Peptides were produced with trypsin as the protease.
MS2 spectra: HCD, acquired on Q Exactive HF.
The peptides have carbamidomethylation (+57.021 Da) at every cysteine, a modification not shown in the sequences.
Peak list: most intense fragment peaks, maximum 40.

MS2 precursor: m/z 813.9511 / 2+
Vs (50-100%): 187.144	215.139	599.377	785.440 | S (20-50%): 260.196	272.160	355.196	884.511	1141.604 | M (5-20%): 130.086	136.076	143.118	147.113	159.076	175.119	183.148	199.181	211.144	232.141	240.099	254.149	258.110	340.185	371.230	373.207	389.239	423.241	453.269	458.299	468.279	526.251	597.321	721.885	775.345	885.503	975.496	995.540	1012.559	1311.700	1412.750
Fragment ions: 147.11 y1+ +K, 260.20 y2+ +I, 389.24 y3+ +E, 599.38 y5+ +PI, 785.44 y7+ +GE, 884.51 y8+ +V, 1012.56 y9+ +Q, 1141.60 y10+ +E, 1311.70 y12+ +GL, 1412.75 y13+ +T, 215.14 b2+ +TL, 373.21 b4+ +TG, 130.09 y1-NH3+, 371.23 y3-H2O+, 995.54 y9-NH3+, 355.20 b4-H2O+, 468.28 b5-H2O+, 597.32 b6-H2O+, 187.14 a2+, 159.08 TG internal, 183.15 PI-CO internal, 211.14 PI internal, 240.10 EQ-H2O internal, 254.15 LTG-H2O internal, 258.11 EQ internal, 272.16 LTG internal, 340.19 EPI internal, 453.27 PIEI internal
Peptide matches: {"TLTGLEQVGEPIEIK": "99%"}
Chemical formula: C72H123N17O25
Mass error: +0.0 ppm
Observed mass: 1625.888 Da
Cleavage: one end was not made by the enzyme